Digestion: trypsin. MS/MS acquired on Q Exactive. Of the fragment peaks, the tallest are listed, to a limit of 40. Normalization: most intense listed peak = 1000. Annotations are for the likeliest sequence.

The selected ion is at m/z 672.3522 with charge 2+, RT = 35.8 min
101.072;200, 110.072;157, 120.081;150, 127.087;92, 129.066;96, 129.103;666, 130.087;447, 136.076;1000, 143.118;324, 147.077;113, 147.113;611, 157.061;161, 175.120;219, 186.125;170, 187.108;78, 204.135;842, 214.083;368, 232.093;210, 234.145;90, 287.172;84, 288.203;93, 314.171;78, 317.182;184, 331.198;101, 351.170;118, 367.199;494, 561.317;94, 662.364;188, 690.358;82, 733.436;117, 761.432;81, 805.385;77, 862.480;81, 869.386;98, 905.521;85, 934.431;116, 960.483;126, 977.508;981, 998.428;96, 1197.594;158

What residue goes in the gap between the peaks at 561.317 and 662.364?
The gap amounts to 101.047; the matching residue is threonine (T) at residue mass 101.048.

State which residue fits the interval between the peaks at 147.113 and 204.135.
Taking the difference yields 57.022, in agreement with glycine (G), residue mass 57.021.

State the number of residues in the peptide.
A total of 11 residues.

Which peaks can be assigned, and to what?
101.072: Imm-Q
129.103: y1-H2O+
130.087: y1-NH3+
136.076: Imm-Y
147.113: y1+
186.125: y2-H2O+
187.108: y2-NH3+
204.135: y2+
367.199: y3+
561.317: b4+
662.364: b5+
733.436: a6+
761.432: b6+
862.480: b7+
960.483: b8-NH3+
977.508: b8+
1197.594: b10+

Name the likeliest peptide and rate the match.
RYLQTVTDYGK (0.99)